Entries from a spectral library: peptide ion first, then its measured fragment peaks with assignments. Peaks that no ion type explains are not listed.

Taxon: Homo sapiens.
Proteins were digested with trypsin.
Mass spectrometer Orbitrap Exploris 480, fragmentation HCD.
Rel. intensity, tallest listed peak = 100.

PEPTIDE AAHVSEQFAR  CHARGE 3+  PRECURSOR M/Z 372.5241
120.081/83 "imm. F"
143.082/28 "b2+"
175.119/87 "y1+"
246.156/87 "y2+"
280.141/73 "b3+"
379.209/33 "b4+"
393.225/100 "y3+"
448.231/20 "b5-H2O+"
466.240/23 "b5+"
504.256/60 "y4-NH3+"
521.283/17 "y4+"
723.343/7 "b7+"
Assignment confidence: almost certain